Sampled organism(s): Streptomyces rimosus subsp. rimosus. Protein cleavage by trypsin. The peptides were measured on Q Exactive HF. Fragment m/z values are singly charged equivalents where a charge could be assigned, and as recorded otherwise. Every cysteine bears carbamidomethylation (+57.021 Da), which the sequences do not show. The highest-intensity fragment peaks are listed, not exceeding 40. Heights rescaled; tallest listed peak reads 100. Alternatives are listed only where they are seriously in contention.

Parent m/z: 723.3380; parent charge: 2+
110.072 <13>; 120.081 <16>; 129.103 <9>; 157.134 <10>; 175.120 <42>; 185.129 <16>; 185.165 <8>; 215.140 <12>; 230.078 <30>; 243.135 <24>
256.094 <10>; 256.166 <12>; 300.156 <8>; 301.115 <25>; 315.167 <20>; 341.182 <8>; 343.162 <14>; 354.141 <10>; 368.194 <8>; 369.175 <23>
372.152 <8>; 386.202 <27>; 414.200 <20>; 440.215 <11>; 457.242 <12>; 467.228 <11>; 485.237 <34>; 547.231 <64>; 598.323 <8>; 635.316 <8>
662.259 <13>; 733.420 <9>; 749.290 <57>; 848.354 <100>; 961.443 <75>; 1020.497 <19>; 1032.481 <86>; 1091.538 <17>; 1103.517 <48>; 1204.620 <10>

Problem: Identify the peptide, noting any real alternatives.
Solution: GGDLAAIVSDCPDR [firm, 99%]

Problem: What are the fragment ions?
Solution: [(175.120, "y1"), (547.231, "y4"), (662.259, "y5"), (749.290, "y6"), (848.354, "y7"), (961.443, "y8"), (1032.481, "y9"), (1103.517, "y10"), (230.078, "b3"), (343.162, "b4"), (414.200, "b5"), (485.237, "b6"), (598.323, "b7"), (467.228, "b6-H2O"), (315.167, "a4"), (386.202, "a5"), (457.242, "a6"), (157.134, "internal-LA-CO"), (185.129, "internal-LA"), (256.166, "internal-LAA"), (300.156, "internal-DLA")]

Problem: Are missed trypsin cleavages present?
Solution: No site was missed.